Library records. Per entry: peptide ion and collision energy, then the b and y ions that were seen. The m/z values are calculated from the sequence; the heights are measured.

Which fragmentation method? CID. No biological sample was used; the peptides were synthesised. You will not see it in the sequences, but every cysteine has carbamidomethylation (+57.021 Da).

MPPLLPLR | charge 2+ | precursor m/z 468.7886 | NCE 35
pk 175.12 1 "y1"
pk 229.10 16 "b2"
pk 249.67 1 "y4^2+"
pk 288.20 1 "y2"
pk 326.15 3 "b3"
pk 354.74 54 "y6^2+"
pk 385.26 10 "y3"
pk 403.27 66 "y7^2+"
pk 439.24 3 "b4"
pk 498.34 9 "y4"
pk 552.32 7 "b5"
pk 611.42 4 "y5"
pk 649.37 1 "b6"
pk 708.48 100 "y6"
pk 762.46 1 "b7"
pk 805.53 10 "y7"

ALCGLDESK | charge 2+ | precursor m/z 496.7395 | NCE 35
pk 147.11 1 "y1"
pk 185.13 17 "b2"
pk 234.14 6 "y2"
pk 239.61 1 "y4^2+"
pk 296.15 1 "y5^2+"
pk 345.16 26 "b3"
pk 363.19 4 "y3"
pk 402.18 3 "b4"
pk 404.68 100 "y7^2+"
pk 461.22 10 "y8^2+"
pk 478.21 15 "y4"
pk 515.26 5 "b5"
pk 591.30 5 "y5"
pk 630.29 3 "b6"
pk 648.32 51 "y6"
pk 759.33 5 "b7"
pk 808.35 85 "y7"
pk 846.37 4 "b8"
pk 921.43 1 "y8"

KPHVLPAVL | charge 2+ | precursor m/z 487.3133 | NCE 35
pk 226.15 9 "b2"
pk 231.17 3 "y2"
pk 302.21 1 "y3"
pk 336.71 1 "b6^2+"
pk 363.21 1 "b3"
pk 372.23 2 "b7^2+"
pk 374.74 1 "y7^2+"
pk 399.26 9 "y4"
pk 421.77 100 "b8^2+"
pk 423.27 1 "y8^2+"
pk 462.28 4 "b4"
pk 512.34 3 "y5"
pk 575.37 9 "b5"
pk 611.41 1 "y6"
pk 672.42 1 "b6"
pk 743.46 9 "b7"
pk 748.47 13 "y7"
pk 842.52 12 "b8"
pk 845.52 1 "y8"

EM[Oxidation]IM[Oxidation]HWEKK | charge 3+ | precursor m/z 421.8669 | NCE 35
pk 138.11 4 "y2^2+"
pk 147.11 6 "y1"
pk 202.63 1 "y3^2+"
pk 275.21 32 "y2"
pk 277.09 2 "b2"
pk 295.67 11 "y4^2+"
pk 337.64 2 "b5^2+"
pk 364.20 35 "y5^2+"
pk 390.17 3 "b3"
pk 404.25 10 "y3"
pk 430.68 1 "b6^2+"
pk 437.72 85 "y6^2+"
pk 494.26 100 "y7^2+"
pk 495.20 49 "b7^2+"
pk 537.20 1 "b4"
pk 559.24 29 "b8^2+"
pk 567.78 9 "y8^2+"
pk 590.33 3 "y4"
pk 674.26 1 "b5"
pk 727.39 1 "y5"
pk 860.34 1 "b6"
pk 989.39 2 "b7"

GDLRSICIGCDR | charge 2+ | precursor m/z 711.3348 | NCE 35
pk 286.14 1 "b3"
pk 290.15 1 "y2"
pk 390.66 1 "y6^2+"
pk 401.70 1 "b7^2+"
pk 442.24 1 "b4"
pk 447.20 1 "y7^2+"
pk 450.18 1 "y3"
pk 458.24 1 "b8^2+"
pk 507.20 1 "y4"
pk 529.27 1 "b5"
pk 568.77 1 "y9^2+"
pk 620.28 1 "y5"
pk 624.28 1 "b11^2+"
pk 625.31 100 "y10^2+"
pk 642.36 1 "b6"
pk 682.82 1 "y11^2+"
pk 780.31 1 "y6"
pk 802.39 1 "b7"
pk 893.40 1 "y7"
pk 915.47 1 "b8"
pk 972.49 1 "b9"
pk 980.43 2 "y8"
pk 1132.52 1 "b10"
pk 1136.53 1 "y9"
pk 1247.55 2 "b11"
pk 1249.61 1 "y10"

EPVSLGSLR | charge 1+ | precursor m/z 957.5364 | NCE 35
pk 288.20 1 "y2"
pk 326.17 1 "b3"
pk 375.24 1 "y3"
pk 413.20 1 "b4"
pk 432.26 1 "y4"
pk 526.29 1 "b5"
pk 545.34 1 "y5"
pk 583.31 1 "b6"
pk 632.37 3 "y6"
pk 670.34 1 "b7"
pk 731.44 3 "y7"
pk 783.42 1 "b8"
pk 828.49 100 "y8"